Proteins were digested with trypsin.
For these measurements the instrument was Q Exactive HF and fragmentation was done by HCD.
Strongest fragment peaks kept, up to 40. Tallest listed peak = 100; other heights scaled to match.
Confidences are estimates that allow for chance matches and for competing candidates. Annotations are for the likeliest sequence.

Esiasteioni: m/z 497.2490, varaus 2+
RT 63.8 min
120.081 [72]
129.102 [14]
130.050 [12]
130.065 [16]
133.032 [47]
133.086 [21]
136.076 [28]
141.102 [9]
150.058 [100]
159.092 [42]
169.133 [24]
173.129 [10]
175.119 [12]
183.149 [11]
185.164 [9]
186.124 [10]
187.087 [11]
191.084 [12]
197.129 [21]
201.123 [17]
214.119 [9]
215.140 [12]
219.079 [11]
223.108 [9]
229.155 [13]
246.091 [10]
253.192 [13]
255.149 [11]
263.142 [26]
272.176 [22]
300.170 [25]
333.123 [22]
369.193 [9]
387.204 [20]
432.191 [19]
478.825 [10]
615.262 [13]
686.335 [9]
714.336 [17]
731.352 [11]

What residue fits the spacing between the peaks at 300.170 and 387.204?
Gap: 87.034 | Match: serine (S) | Residue mass: 87.032

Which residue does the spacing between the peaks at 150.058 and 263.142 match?
The observed gap, 113.084, agrees with the residue mass of leucine or isoleucine (L/I), 113.084.

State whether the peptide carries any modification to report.
The answer is no.

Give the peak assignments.
150.058: y1+ +M
263.142: y2+ +L
300.170: b2+ +WL
387.204: b3+ +S
731.352: b6+ +MNV
369.193: b3-H2O+
615.262: b5-NH3+
714.336: b6-NH3+
272.176: a2+
333.123: internal-SMN
432.191: internal-SMNV
159.092: immonium W

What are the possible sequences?
WLSMNVLM
Probability correct: 0.95

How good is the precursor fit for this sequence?
The computed m/z is 497.2484; the error is therefore +1.1 ppm.